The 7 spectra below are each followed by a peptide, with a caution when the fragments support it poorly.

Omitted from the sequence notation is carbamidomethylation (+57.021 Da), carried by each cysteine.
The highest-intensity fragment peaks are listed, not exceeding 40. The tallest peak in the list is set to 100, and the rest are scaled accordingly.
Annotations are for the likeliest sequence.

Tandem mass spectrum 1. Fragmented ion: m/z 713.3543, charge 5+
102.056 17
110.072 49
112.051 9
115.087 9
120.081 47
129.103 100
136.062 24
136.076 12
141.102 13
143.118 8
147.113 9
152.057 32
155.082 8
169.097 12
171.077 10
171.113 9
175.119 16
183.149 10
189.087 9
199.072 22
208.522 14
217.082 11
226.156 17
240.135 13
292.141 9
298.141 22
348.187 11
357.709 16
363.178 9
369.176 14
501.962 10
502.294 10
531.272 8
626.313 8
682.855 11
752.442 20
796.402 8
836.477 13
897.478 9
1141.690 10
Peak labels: 147.11 -> y1 +K, 348.19 -> y4 +GSG, 357.71 -> y8 2+, 1141.69 -> y12, 752.44 -> y16 2+, 501.96 -> y16 3+, 836.48 -> y18 2+ +PA, 217.08 -> b2 +ES, 129.10 -> y1-H2O, 199.07 -> b2-H2O, 298.14 -> b3-H2O, 369.18 -> b4-H2O, 102.06 -> a1, 189.09 -> a2, 292.14 -> internal PGH, 363.18 -> internal APGH, 110.07 -> H immonium, 502.29 -> y16 3+ iso1
Possible sequences:
1) ESVAAEKPKS[Phospho]PAPGHASS[Phospho]PAPGHASVIKPGVLGSGK (about even, 45%)
2) ESVAAEKPKS[Phospho]PAPGHAS[Phospho]SPAPGHASVIKPGVLGSGK (less likely, 10%)
3) ESVAAEKPKSPAPGHAS[Phospho]S[Phospho]PAPGHASVIKPGVLGSGK (less likely, 5%)
Same sequence; the site is what is uncertain.

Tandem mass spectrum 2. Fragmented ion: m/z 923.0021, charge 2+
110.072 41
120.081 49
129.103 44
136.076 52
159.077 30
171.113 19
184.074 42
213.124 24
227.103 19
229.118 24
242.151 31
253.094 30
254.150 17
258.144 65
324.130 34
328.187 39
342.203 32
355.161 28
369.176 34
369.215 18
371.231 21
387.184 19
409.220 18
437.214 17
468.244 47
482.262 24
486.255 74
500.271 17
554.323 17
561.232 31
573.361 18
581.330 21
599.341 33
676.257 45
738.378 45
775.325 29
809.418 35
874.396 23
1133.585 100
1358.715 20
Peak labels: 573.36 -> y5, 1133.59 -> y10, 159.08 -> b2 +SA, 258.14 -> b3 +V, 371.23 -> b4 +L, 486.26 -> b5 +D, 599.34 -> b6 +L, 129.10 -> y1-H2O, 468.24 -> b5-H2O, 581.33 -> b6-H2O, 328.19 -> internal VLD, 342.20 -> internal LDL, 561.23 -> internal PSNFD, 676.26 -> internal PSNFDD, 120.08 -> F immonium
Possible sequences:
1) SAVLDLIPSNFDDVVLK (highly likely, 90%)
Formula: C84H137N19O27; Bonds covered: 7 of 16

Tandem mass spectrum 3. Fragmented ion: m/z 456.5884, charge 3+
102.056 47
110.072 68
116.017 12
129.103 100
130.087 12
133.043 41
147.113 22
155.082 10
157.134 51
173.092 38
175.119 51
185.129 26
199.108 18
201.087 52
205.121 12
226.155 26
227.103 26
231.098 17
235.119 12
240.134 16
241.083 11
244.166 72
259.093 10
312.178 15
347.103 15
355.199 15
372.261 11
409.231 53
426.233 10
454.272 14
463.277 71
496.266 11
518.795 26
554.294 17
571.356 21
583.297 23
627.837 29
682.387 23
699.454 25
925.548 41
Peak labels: 147.11 -> y1 +K, 244.17 -> y2 +P, 372.26 -> y3 +K, 571.36 -> y5 +AQ, 699.45 -> y6 +K, 925.55 -> y8 +PE, 463.28 -> y8 2+, 627.84 -> y11 2+ +AEE, 185.13 -> b2 +IA, 129.10 -> y1-H2O, 130.09 -> y1-NH3, 226.16 -> y2-H2O, 454.27 -> y8-H2O 2+, 518.80 -> y9-H2O 2+, 554.29 -> b10-NH3 2+, 157.13 -> a2, 355.20 -> internal PEK, 426.23 -> internal PEKA, 682.39 -> internal PEKAQK, 102.06 -> E immonium
Possible sequences:
1) IAEEPEKAQKPK (almost certain, 99%)
Formula: C60H102N16O20; Bonds covered: 8 of 11

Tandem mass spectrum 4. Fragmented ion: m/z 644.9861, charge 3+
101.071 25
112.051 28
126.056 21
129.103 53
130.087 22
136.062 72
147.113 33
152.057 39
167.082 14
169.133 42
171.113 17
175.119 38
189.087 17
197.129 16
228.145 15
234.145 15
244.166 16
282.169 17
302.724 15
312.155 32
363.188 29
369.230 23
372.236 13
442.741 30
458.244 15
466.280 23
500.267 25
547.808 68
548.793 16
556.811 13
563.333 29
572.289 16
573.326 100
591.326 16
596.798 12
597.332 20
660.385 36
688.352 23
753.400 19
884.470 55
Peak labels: 147.11 -> y1 +K, 363.19 -> y3 +SE, 573.33 -> y5 +PL, 688.35 -> y6 +D, 884.47 -> y8 +PV, 442.74 -> y8 2+, 372.24 -> b3 +KSR, 129.10 -> y1-H2O, 130.09 -> y1-NH3, 753.40 -> b7-H3PO4, 312.16 -> internal PVD, 101.07 -> Q immonium
Possible sequences:
1) KSRPQSS[Phospho]PTPVDPLSEK (about even, 60%)
2) KSRPQS[Phospho]SPTPVDPLSEK (less likely, 15%)
3) KSRPQSSPT[Phospho]PVDPLSEK (less likely, 10%)
Same sequence; the site is what is uncertain.

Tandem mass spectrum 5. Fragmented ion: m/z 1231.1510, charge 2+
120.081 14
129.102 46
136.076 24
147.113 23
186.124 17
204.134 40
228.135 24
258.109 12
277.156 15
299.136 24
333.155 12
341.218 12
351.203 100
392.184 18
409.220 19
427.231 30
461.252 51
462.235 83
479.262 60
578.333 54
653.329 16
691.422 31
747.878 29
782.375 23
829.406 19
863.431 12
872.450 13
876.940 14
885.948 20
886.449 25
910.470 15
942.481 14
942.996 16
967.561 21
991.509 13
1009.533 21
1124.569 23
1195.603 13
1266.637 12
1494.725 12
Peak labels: 147.11 -> y1 +K, 204.13 -> y2 +G, 351.20 -> y3 +F, 479.26 -> y4 +Q, 578.33 -> y5 +V, 691.42 -> y6 +L, 967.56 -> y8 +YL, 186.12 -> b2 +KG, 427.23 -> b5 +PGS, 653.33 -> b7 +PE, 782.38 -> b8 +E, 910.47 -> b9 +K, 1009.53 -> b10 +V, 1124.57 -> b11 +D, 1195.60 -> b12 +A, 1266.64 -> b13 +A, 1494.73 -> b15 +LD, 747.88 -> b15 2+, 829.41 -> b16 2+ +Y, 885.95 -> b17 2+ +L, 942.48 -> b18 2+ +L, 129.10 -> y1-H2O, 461.25 -> y4-H2O, 462.24 -> y4-NH3, 409.22 -> b5-H2O, 991.51 -> b10-H2O, 876.94 -> b17-H2O 2+, 228.14 -> internal VQ, 258.11 -> internal DAA, 277.16 -> internal YL, 299.14 -> internal GPGS, 333.16 -> internal QFG, 341.22 -> internal LVQ, 392.18 -> internal LDY, 120.08 -> F immonium, 136.08 -> Y immonium, 886.45 -> b17 2+ iso1
Possible sequences:
1) KGPGSPEEKVDAALDYLLVQFGK (almost certain, 99%)
Formula: C112H177N27O35; Bonds covered: 17 of 22

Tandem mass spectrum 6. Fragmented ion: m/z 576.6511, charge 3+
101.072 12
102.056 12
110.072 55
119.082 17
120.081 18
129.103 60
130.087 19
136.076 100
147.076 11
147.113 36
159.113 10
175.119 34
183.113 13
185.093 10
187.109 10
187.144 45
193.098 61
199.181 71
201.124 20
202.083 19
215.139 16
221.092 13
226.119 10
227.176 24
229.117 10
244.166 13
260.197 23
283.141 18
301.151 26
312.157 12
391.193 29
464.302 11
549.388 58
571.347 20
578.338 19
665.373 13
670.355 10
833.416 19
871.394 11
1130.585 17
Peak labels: 147.11 -> y1 +K, 260.20 -> y2 +I, 670.36 -> y6, 833.42 -> y7 +Y, 1130.59 -> y10 +PSI, 227.18 -> b2 +II, 129.10 -> y1-H2O, 130.09 -> y1-NH3, 199.18 -> a2, 283.14 -> internal NSV-H2O, 301.15 -> internal NSV, 110.07 -> H immonium, 136.08 -> Y immonium
Possible sequences:
1) IINSVAPSIYGHTDIK (highly likely, 90%)
Formula: C78H126N20O24; Bonds covered: 6 of 15

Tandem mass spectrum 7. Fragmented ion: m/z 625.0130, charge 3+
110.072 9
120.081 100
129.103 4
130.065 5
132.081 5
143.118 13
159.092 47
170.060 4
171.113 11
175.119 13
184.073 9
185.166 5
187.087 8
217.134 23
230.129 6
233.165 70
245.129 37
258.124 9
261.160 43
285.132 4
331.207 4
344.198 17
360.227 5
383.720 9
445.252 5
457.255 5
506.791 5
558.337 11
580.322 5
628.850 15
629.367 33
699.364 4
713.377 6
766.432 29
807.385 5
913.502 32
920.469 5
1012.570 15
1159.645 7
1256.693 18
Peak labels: 175.12 -> y1 +R, 331.21 -> y3 +GV, 445.25 -> y4 +N, 558.34 -> y5 +I, 766.43 -> y7 +HA, 383.72 -> y7 2+, 913.50 -> y8 +F, 457.26 -> y8 2+, 1012.57 -> y9 +V, 506.79 -> y9 2+, 1159.65 -> y10 +F, 580.32 -> y10 2+, 1256.69 -> y11 +P, 628.85 -> y11 2+, 261.16 -> b2 +FL, 360.23 -> b3 +V, 713.38 -> y12-NH3 2+, 233.17 -> a2, 143.12 -> internal VA-CO, 171.11 -> internal VA, 217.13 -> internal PF-CO, 230.13 -> internal AW-CO, 245.13 -> internal PF, 258.12 -> internal AW, 344.20 -> internal PFV, 699.36 -> internal PFVFHA, 110.07 -> H immonium, 120.08 -> F immonium, 159.09 -> W immonium
Possible sequences:
1) FLVAWPFVFHAINGVR (almost certain, 99%)
Formula: C94H133N23O18; Bonds covered: 11 of 15

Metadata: This sample is of Neurospora crassa origin. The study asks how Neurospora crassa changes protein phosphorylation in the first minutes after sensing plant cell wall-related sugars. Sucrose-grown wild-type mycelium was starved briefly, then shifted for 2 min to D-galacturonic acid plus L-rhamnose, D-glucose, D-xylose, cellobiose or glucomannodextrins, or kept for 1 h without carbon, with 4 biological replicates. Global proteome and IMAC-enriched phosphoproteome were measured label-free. The proteins were cleaved with trypsin. MS instrument: Q Exactive.